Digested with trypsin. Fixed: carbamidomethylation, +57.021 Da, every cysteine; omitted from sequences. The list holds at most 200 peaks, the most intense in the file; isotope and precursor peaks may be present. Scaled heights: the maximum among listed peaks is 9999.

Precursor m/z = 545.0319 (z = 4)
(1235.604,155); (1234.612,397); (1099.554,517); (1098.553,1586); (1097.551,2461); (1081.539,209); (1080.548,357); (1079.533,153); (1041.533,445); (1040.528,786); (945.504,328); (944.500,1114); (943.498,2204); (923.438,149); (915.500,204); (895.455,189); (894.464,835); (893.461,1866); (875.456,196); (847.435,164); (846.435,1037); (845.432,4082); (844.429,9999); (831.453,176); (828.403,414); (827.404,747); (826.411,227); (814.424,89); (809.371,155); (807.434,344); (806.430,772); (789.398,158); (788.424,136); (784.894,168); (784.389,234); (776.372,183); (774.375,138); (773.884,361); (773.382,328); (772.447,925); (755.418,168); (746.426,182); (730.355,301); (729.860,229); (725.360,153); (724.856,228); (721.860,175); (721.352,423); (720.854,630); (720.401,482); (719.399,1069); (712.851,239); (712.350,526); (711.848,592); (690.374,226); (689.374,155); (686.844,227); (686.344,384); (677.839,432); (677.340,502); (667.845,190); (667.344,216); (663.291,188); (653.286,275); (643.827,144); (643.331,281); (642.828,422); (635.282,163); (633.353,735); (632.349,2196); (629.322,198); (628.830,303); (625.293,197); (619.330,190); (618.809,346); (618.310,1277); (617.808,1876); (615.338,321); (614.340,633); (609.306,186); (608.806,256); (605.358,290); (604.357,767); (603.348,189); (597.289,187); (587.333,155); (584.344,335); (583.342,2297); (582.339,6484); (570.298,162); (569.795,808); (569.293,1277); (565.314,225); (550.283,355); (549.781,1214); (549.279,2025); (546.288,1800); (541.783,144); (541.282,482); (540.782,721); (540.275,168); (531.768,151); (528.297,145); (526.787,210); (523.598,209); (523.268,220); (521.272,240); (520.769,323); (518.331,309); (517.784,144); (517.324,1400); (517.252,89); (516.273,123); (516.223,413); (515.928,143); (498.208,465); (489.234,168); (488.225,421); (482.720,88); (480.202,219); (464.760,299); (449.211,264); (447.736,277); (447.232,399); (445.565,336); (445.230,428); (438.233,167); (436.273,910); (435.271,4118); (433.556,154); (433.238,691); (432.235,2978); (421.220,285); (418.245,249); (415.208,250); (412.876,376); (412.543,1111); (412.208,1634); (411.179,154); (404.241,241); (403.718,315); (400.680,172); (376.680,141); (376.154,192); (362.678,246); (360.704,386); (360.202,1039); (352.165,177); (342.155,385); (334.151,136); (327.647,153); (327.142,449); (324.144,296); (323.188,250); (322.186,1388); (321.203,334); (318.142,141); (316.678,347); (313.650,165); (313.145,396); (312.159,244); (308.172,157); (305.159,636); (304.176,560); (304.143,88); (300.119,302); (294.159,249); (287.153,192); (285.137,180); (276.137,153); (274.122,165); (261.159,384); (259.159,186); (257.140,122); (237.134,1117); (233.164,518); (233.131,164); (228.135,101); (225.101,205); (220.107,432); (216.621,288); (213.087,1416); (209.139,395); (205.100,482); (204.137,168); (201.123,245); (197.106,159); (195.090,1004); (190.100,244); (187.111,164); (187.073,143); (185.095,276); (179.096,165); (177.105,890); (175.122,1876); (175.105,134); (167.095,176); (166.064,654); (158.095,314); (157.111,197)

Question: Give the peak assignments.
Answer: 158.10 = y1-NH3, 175.12 = y1, 201.12 = int(LS), 209.14 = int(VH-CO), 213.09 = int(PD), 216.62 = b3²⁺, 233.16 = int(FL-CO), 237.13 = int(VH), 261.16 = int(FL), 287.15 = b2-NH3, 300.12 = int(SPD), 304.18 = b2, 305.16 = y2-NH3, 316.68 = b5²⁺, 322.19 = y2, 323.19 = y2 13C, 342.16 = int(HGF), 360.20 = y5²⁺, 360.70 = y5²⁺ 13C, 403.72 = y6²⁺, 404.24 = a3, 412.21 = y10³⁺, 412.54 = y10³⁺ 13C, 412.88 = y10³⁺ 13C2, 415.21 = b3-NH3, 418.25 = y3-NH3, 432.24 = b3, 433.24 = b3 13C, 435.27 = y3, 436.27 = y3 13C, 438.23 = y7-H2O²⁺, 445.23 = y11³⁺, 445.57 = y11³⁺ 13C, 447.23 = y7²⁺, 447.74 = y7²⁺ 13C, 449.21 = int(PDVH), 515.93 = y13³⁺, 520.77 = y8²⁺, 521.27 = y8²⁺ 13C, 528.30 = b4-NH3, 540.28 = y9-H2O²⁺, 540.78 = b9²⁺, 541.28 = b9²⁺ 13C, 541.78 = b9²⁺ 13C2, 549.28 = y9²⁺, 549.78 = y9²⁺ 13C, 550.28 = y9²⁺ 13C2, 565.31 = y4-NH3, 569.29 = b10²⁺, 569.80 = b10²⁺ 13C, 570.30 = b10²⁺ 13C2, 582.34 = y4, 583.34 = y4 13C, 584.34 = y4 13C2, 604.36 = a5, 605.36 = a5 13C, 608.81 = y10-H2O²⁺, 609.31 = y10-H2O²⁺ 13C, 614.34 = b5-H2O, 615.34 = b5-H2O 13C, 617.81 = y10²⁺, 618.31 = y10²⁺ 13C, 618.81 = y10²⁺ 13C2, 632.35 = b5, 633.35 = b5 13C, 642.83 = b11²⁺, 643.33 = b11²⁺ 13C, 643.83 = b11²⁺ 13C2, 667.34 = y11²⁺, 667.85 = y11²⁺ 13C, 677.34 = b12-H2O²⁺, 677.84 = b12-H2O²⁺ 13C, 686.34 = b12²⁺, 686.84 = b12²⁺ 13C, 719.40 = y5, 720.40 = y5 13C, 720.85 = b13-H2O²⁺, 721.35 = b13-H2O²⁺ 13C, 721.86 = b13-H2O²⁺ 13C2, 724.86 = y12²⁺, 725.36 = y12²⁺ 13C, 729.86 = b13²⁺, 730.36 = b13²⁺ 13C, 773.38 = y13²⁺, 773.88 = y13²⁺ 13C, 788.42 = y6-H2O, 789.40 = y6-NH3, 806.43 = y6, 807.43 = y6 13C, 826.41 = b7-H2O, 827.40 = b7-NH3, 828.40 = b7-NH3 13C, 844.43 = b7, 845.43 = b7 13C, 846.44 = b7 13C2, 847.44 = b7 13C3, 875.46 = y7-H2O, 893.46 = y7, 894.46 = y7 13C, 915.50 = a8, 943.50 = b8, 944.50 = b8 13C, 945.50 = b8 13C2, 1040.53 = y8, 1041.53 = y8 13C, 1079.53 = y9-H2O, 1080.55 = b9, 1097.55 = y9, 1098.55 = y9 13C, 1099.55 = y9 13C2, 1234.61 = y10

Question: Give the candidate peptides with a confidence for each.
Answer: RFQLSPDVHGFSSHFLFR
Estimated probability: 0.99

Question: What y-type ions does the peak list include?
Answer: y1, y2, y3, y4, y5, y6, y7, y8, y9, y10, y11, y12 and y13.

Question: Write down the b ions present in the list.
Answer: b2, b3, b5, b7, b8, b9, b10, b11, b12 and b13.

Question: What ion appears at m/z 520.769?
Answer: That peak, m/z 520.769, is y8²⁺: the last 8 residues (FSSHFLFR), charge 2+.